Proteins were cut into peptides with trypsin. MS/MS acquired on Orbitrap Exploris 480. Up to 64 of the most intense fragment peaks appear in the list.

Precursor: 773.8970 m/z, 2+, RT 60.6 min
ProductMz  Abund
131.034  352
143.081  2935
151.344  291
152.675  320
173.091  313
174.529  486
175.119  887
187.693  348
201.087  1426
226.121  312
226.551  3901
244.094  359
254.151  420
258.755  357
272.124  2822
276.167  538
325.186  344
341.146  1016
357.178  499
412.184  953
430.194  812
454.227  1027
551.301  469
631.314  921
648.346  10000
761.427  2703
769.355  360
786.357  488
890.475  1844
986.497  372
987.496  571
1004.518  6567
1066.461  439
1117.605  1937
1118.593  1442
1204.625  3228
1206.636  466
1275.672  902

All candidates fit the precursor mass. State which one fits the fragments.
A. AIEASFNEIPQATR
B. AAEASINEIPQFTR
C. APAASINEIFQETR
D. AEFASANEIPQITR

It is B, AAEASINEIPQFTR.

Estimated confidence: 99%
Labelled peaks: y1 = 175.119; y2 = 276.167; y4 = 551.301; y5 = 648.346; y6 = 761.427; y7 = 890.475; y8 = 1004.518; y9 = 1117.605; y10 = 1204.625; y11 = 1275.672; b2 = 143.081; b3 = 272.124; b5 = 430.194; b8 = 786.357; y5-NH3 = 631.314; y8-H2O = 986.497; y8-NH3 = 987.496; b5-H2O = 412.184; internal AE-CO = 173.091; internal AE = 201.087; internal NE = 244.094; internal INE = 357.178; internal NEIP = 454.227